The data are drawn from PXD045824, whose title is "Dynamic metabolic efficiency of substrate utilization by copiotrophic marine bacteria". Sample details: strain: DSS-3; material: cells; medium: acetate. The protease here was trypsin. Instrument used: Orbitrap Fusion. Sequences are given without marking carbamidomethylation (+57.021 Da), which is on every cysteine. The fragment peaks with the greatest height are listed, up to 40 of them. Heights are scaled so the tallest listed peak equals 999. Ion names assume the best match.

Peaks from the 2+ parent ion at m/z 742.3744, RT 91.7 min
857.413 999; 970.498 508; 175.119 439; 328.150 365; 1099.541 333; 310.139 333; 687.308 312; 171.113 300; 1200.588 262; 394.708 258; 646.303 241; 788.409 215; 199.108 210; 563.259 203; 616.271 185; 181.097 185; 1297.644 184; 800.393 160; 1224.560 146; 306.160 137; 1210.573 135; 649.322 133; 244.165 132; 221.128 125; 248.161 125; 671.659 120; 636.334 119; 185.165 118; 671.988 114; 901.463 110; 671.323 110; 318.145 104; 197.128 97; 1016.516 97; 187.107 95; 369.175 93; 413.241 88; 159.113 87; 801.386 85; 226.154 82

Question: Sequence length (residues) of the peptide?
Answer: Number of residues: 13.

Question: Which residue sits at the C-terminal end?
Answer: R, arginine.

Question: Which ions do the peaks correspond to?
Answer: {"y1": 175.119, "y4": 616.271, "y5": 687.308, "y6": 800.393, "y7": 857.413, "y8": 970.498, "y9": 1099.541, "y10": 1200.588, "y11": 1297.644, "y11++": 649.322, "b2": 187.107, "a2": 159.113, "internal-IG": 171.113, "internal-PT-H2O": 181.097, "internal-PT": 199.108, "internal-PTE-H2O": 310.139, "internal-PTE": 328.150, "internal-EIGL": 413.241}

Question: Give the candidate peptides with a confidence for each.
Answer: {"VSPTEIGLAYYDR": "near certain"}

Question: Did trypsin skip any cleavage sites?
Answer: No, none.

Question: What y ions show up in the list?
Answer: y1, y4, y5, y6, y7, y8, y9, y10 and y11.

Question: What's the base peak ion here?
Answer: m/z 857.413 is labelled y7, which refers to the last 7 residues (GLAYYDR), charge 1+.

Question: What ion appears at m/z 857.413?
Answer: m/z 857.413 is assigned as y7, that is, the last 7 residues (GLAYYDR), charge 1+.